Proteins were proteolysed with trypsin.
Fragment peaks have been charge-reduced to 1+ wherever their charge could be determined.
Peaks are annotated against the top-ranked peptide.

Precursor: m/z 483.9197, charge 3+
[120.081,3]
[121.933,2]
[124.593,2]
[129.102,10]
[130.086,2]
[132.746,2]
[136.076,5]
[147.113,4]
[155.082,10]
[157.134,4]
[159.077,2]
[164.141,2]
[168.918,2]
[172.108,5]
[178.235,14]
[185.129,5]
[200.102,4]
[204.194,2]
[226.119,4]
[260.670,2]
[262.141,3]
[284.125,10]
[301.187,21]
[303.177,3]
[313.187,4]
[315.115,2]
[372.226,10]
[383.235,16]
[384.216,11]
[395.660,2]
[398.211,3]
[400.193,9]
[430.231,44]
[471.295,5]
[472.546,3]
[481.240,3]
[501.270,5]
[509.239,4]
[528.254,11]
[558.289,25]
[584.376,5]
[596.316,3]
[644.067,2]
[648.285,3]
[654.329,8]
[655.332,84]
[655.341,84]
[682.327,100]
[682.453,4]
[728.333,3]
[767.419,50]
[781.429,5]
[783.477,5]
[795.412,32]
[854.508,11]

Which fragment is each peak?
147.11 y1+ | 430.23 y4+ | 501.27 y5+ | 558.29 y6+ | 655.34 y7+ | 400.19 b4+ | 528.25 b6+ | 682.33 b8+ | 795.41 b9+ | 398.21 b9++ | 129.10 y1-H2O+ | 130.09 y1-NH3+ | 654.33 a8+ | 767.42 a9+ | 155.08 internal PG | 226.12 internal GAP | 284.13 internal PGE | 509.24 internal PGAPGE

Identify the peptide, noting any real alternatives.
AGRN[+0.9840]GAPGIPGAPGEK
Certainty: high

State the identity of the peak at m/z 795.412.
It is b9+ at m/z 795.412: the first 9 residues (AGRNGAPGI), charge 1+.

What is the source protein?
Collagen alpha-1(IV) chain (LOC113501210, A0A7E5WBL6, Trichoplusia ni), residues 1033 to 1048.